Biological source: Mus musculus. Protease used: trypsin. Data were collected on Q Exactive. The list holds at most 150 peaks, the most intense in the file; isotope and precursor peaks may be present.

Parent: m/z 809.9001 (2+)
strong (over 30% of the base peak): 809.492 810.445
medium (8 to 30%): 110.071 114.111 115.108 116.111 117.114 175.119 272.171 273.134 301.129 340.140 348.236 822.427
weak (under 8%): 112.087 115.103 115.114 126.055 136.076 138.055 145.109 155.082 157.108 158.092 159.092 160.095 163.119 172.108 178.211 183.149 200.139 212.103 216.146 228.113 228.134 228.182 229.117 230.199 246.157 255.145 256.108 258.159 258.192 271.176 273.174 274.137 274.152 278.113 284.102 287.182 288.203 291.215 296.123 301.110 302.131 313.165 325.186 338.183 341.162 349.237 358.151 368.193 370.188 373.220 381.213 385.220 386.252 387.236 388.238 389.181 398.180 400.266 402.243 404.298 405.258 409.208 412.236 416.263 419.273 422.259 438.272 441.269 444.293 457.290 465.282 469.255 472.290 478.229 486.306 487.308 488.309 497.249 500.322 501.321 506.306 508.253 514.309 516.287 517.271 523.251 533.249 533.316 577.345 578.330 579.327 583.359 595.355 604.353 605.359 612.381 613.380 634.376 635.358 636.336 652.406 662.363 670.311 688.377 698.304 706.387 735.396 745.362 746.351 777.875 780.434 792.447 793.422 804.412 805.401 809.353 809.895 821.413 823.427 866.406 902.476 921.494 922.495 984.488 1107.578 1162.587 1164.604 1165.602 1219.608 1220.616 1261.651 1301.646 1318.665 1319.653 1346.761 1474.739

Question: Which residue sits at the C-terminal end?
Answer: Lysine, written K.

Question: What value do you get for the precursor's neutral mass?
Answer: 1617.786 Da, from (m/z − 1.00728) × 2.

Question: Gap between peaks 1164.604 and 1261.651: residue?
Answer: The separation is 97.047, consistent with proline (P) at residue mass 97.053.

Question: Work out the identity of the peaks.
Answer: {"291.215": "y1+", "348.236": "y2+", "419.273": "y3+", "533.316": "y4+", "604.353": "y5+", "735.396": "y6+", "822.427": "y7+", "921.494": "y8+", "1107.578": "y9+", "1164.604": "y10+", "1261.651": "y11+", "1318.665": "y12+", "301.129": "b2+", "358.151": "b3+", "698.304": "b6+", "402.243": "y3-NH3+", "516.287": "y4-NH3+", "804.412": "y7-H2O+", "805.401": "y7-NH3+", "1301.646": "y12-NH3+", "340.140": "b3-H2O+", "273.134": "a2+", "670.311": "a6+", "809.895": "precursor++", "155.082": "GP internal", "212.103": "GPG internal", "341.162": "PGW internal", "398.180": "GPGW internal", "110.071": "immonium H", "136.076": "immonium Y", "159.092": "immonium W", "145.109": "cleaved tag", "114.111": "tag reporter", "115.103": "tag reporter", "115.108": "tag reporter", "115.114": "tag reporter", "116.111": "tag reporter", "117.114": "tag reporter", "160.095": "immonium W 13C", "274.137": "a2+ 13C", "302.131": "b2+ 13C", "349.237": "y2+ 13C", "605.359": "y5+ 13C", "823.427": "y7+ 13C", "922.495": "y8+ 13C", "1165.602": "y10+ 13C"}

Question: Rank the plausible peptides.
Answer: HYGPGWVSMANAGK(itraq4), confident, 99%

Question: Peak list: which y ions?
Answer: y1, y2, y3, y4, y5, y6, y7, y8, y9, y10, y11 and y12.

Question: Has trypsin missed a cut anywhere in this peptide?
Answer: It has none.

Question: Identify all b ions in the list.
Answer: b2, b3 and b6.

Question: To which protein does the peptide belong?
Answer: Peptidyl-prolyl cis-trans isomerase B (Ppib, P24369), residues 132 to 145.